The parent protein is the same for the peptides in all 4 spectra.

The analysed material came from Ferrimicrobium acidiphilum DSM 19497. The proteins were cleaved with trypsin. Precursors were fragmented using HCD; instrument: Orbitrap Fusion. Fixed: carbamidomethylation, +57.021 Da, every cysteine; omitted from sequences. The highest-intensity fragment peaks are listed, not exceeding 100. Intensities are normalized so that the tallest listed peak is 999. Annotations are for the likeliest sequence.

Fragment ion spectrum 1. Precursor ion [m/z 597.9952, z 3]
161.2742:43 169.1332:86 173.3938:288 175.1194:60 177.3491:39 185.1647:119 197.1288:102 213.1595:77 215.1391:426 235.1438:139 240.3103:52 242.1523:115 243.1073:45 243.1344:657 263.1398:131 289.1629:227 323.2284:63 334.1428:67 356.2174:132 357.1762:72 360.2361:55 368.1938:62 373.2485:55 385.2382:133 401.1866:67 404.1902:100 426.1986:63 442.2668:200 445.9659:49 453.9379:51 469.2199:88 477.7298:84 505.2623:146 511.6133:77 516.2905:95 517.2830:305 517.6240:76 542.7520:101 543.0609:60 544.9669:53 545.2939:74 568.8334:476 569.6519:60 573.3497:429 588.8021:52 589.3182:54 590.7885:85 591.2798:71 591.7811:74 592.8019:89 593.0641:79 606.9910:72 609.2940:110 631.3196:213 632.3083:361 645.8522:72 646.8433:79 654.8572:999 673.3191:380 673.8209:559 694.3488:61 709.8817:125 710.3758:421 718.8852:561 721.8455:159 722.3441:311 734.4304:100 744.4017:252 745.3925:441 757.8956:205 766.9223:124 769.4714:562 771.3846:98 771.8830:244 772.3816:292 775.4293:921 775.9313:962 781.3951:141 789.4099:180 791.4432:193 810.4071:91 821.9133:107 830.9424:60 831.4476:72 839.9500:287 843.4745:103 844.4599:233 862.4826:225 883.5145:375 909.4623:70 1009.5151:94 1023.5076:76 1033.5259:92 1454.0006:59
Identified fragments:
654.8572: y13^2+
775.9313: y15^2+ M+1
775.4293: y15^2+
243.1344: b2
769.4714: y7
718.8852: y14^2+
568.8334: y11^2+
573.3497: y5
215.1391: a2
710.3758: y14-NH3^2+
883.5145: y8
839.9500: y16^2+
442.2668: y8^2+
385.2382: y7^2+
356.2174: b3
709.8817: y14-H2O^2+
766.9223: y15-NH3^2+
242.1523: int(LQ)
197.1288: int(PV)
810.4071: b8
169.1332: int(PV-CO)
1023.5076: b10
831.4476: y16-H2O^2+ M+1
357.1762: int(LQD)
645.8522: y13-H2O^2+
909.4623: b9
368.1938: int(PGVN)
830.9424: y16-H2O^2+
360.2361: y3
Hits:
1. LELQDGPGVNPVNVGRK (confidence 0.99)

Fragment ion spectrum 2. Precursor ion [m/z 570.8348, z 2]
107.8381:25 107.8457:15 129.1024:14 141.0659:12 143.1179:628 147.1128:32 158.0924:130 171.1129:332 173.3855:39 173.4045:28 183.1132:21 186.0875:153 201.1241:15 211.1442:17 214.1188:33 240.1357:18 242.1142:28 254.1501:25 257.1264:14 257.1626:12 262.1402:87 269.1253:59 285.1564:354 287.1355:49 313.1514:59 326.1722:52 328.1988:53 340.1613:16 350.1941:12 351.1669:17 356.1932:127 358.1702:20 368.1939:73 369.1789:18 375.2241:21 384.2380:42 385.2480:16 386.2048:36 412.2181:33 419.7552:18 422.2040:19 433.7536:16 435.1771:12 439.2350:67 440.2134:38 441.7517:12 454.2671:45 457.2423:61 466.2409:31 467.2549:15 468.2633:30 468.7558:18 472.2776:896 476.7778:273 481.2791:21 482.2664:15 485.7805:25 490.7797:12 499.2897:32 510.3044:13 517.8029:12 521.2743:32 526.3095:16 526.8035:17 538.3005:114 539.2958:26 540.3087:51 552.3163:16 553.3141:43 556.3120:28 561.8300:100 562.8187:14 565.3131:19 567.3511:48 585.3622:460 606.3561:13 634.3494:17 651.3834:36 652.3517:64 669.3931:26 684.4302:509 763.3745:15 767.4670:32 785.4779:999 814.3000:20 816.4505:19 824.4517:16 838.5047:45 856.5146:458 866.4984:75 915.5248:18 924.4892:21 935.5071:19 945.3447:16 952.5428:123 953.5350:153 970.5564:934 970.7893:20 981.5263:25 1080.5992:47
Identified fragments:
785.4779: y7
970.5564: y9
472.2776: y4
143.1179: a2
684.4302: y6
585.3622: y5
856.5146: y8
285.1564: b3
171.1129: b2
476.7778: y9-H2O^2+
186.0875: int(NA)
953.5350: y9-NH3
158.0924: int(NA-CO)
356.1932: b4
952.5428: y9-H2O
538.3005: b6-H2O
561.8300: precursor-H2O^2+
262.1402: y2
439.2350: b5-H2O
457.2423: b5
269.1253: int(NAT-H2O)
328.1988: a4
326.1722: int(PLD)
287.1355: int(NAT)
567.3511: y5-H2O
454.2671: y4-H2O
838.5047: y8-H2O
384.2380: y7-H2O^2+
440.2134: b5-NH3
651.3834: b7-H2O
386.2048: int(VNAT)
214.1188: int(VN)
767.4670: y7-H2O
147.1128: y1
556.3120: b6
669.3931: b7
485.7805: y9^2+
375.2241: y3
183.1132: int(TV-H2O)
419.7552: y8-H2O^2+
211.1442: int(LP)
526.8035: y10-NH3^2+
526.3095: y10-H2O^2+
385.2480: int(ATVL)
201.1241: int(TV)
129.1024: y1-H2O
257.1626: a3
Hits:
1. AVNATVLPLDK (confidence 0.99)

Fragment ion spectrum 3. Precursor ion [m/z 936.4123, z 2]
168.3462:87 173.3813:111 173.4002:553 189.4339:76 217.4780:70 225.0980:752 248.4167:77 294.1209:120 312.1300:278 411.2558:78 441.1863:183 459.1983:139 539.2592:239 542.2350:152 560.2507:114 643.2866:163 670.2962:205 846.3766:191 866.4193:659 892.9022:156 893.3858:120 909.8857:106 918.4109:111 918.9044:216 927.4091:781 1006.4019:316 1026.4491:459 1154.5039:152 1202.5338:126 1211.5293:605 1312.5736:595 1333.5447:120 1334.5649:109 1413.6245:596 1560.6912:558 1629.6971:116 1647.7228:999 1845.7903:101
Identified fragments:
1647.7228: y14
927.4091: precursor-H2O^2+
225.0980: b2
866.4193: y7
1211.5293: y10
1413.6245: y12
1312.5736: y11
1560.6912: y13
1026.4491: y8
1006.4019: b9
312.1300: b3
539.2592: y4
670.2962: y5
846.3766: b8
441.1863: b4-H2O
643.2866: b6-H2O
892.9022: y15^2+
542.2350: b5-H2O
1154.5039: y9
459.1983: b4
1202.5338: b11
294.1209: b3-H2O
1629.6971: y14-H2O
560.2507: b5
Hits:
1. SHSFTTGQCPVMSYNR (confidence 0.99)

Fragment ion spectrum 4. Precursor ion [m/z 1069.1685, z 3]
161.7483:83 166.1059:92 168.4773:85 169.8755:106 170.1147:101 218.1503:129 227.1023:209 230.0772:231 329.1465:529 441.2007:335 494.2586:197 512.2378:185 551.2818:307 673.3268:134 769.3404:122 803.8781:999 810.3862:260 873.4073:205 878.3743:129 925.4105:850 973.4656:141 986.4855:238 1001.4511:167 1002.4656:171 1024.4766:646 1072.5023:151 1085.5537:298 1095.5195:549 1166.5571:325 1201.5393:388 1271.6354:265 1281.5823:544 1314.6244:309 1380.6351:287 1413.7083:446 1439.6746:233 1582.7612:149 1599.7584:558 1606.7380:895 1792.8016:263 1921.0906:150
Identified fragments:
803.8781: y15^2+
1606.7380: y15
925.4105: y8
1024.4766: y9
1599.7584: b15
1095.5195: y10
1281.5823: y12
329.1465: b3
1413.7083: b13
1201.5393: b11
441.2007: int(PEVD)
1166.5571: y11
1314.6244: b12
551.2818: y5
1380.6351: y13
1792.8016: y17
810.3862: y7
230.0772: b2
227.1023: int(EP)
494.2586: y4
512.2378: int(PEVDA)
1001.4511: b9
1072.5023: b10
1582.7612: b15-NH3
973.4656: a9
673.3268: int(PLSDM(+15.99)I)
218.1503: y2
Hits:
1. NDVPLSDM(+15.99)IAELVGEPEVDAAVDCVGFEAK (confidence 0.99)

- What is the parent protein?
  Glutathione-independent formaldehyde dehydrogenase (fdhA, A0A0D8FW21).

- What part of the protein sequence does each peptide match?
  LELQDGPGVNPVNVGRK (25-41), NDVPLSDMIAELVGEPEVDAAVDCVGFEAK (248-277), SHSFTTGQCPVMSYNR (338-353), AVNATVLPLDK (369-379).

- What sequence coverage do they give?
  Sequence coverage is 18% (74 of 405 residues).